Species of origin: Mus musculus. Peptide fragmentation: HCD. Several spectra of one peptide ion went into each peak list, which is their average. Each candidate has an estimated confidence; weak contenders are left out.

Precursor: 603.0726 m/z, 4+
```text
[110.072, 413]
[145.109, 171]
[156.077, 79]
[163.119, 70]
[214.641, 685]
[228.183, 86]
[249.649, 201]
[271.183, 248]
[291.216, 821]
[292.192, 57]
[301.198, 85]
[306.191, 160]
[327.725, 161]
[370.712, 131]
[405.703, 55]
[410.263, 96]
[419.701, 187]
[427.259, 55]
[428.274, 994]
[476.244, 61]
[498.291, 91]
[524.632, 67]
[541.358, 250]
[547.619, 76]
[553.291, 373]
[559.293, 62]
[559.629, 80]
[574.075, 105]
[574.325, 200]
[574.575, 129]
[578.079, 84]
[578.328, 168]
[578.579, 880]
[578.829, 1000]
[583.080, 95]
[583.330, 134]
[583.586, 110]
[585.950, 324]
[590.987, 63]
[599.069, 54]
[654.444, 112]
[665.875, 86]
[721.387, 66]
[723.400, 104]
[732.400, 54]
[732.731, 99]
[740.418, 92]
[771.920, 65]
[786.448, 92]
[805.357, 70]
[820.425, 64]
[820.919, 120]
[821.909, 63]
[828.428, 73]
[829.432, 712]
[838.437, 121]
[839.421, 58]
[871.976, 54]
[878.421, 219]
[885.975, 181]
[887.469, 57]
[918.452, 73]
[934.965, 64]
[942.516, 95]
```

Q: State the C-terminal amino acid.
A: K, that is, lysine.

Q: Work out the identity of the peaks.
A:
y1 +K[iTRAQ4plex] 291.216
y2 +H 428.274
y2++ 214.641
y3 +L 541.358
y3++ 271.183
y4 +I 654.444
y4++ 327.725
y8++ 665.875
y10++ +LQ 786.448
y10+++ 524.632
b5++ 419.701
b6++ +L 476.244
b11++ 878.421
b11+++ 585.950
b12++ +I 934.965
y2-H2O 410.263
y9-NH3++ 721.387
b3-H3PO4 498.291
b3-H3PO4++ 249.649
b4-H3PO4++ 306.191
b5-H3PO4 740.418
b5-H3PO4++ 370.712
b6-H3PO4++ 427.259
b10-H3PO4++ 771.920
b11-H3PO4++ 829.432
b12-H3PO4++ 885.975
b13-H3PO4++ 942.516
p-H3PO4++++ 578.579
Imm-H 110.072
tag ion 145.109
p-H3PO4++++ isotope 578.829

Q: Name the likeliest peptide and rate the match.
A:
1. [iTRAQ4plex]-RQS[Phospho]LELQK[iTRAQ4plex]C[Carbamidomethyl]EDILHK[iTRAQ4plex], probability 0.99

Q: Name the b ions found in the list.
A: b5, b6, b11 and b12.

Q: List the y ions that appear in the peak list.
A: y1, y2, y3, y4, y8 and y10.